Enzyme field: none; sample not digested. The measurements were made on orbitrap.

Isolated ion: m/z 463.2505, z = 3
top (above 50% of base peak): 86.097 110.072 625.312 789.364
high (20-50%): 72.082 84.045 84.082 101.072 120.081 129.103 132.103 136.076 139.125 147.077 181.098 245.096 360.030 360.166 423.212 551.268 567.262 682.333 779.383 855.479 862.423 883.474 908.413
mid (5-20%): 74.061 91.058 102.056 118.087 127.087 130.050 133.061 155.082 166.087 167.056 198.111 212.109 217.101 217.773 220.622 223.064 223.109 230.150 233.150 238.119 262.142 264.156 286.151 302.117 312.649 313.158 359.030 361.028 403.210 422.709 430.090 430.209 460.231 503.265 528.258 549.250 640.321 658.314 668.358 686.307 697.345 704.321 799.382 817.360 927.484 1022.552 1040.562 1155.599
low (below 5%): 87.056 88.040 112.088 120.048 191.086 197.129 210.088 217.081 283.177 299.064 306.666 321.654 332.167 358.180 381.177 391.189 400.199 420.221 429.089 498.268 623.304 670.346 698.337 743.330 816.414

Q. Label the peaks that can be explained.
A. 74.061 [immonium T]; 84.045 [immonium E-H2O]; 84.082 [immonium K-NH3]; 86.097 [immonium L/I]; 88.040 [immonium D]; 101.072 [immonium Q]; 102.056 [immonium E]; 110.072 [immonium H]; 112.088 [immonium R-NH3]; 120.081 [immonium F]; 132.103 [y1]; 212.109 [b3++]; 233.150 [y2]; 286.151 [b2]; 391.189 [b6-H2O++]; 400.199 [b6++]; 423.212 [b3]; 551.268 [b4]; 670.346 [a5]; 698.337 [b5]; 799.382 [b6]; 927.484 [b7]; 1022.552 [b8-H2O]; 1040.562 [b8]; 1155.599 [b9]

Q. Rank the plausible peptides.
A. REHQFTKIDTI
How sure: 99%
Close rivals: none
Another precursor seems to contribute: M[+15.9949]PGPPAHGF, charge 2, m/z 463.71; its peaks: 166.087 [y1]; 223.109 [y2]; 245.096 [b2]; 302.117 [b3]; 360.166 [y3]; 528.258 [y5]; 567.262 [b6]; 625.312 [y6]; 682.333 [y7]; 704.321 [b7]; 779.383 [y8]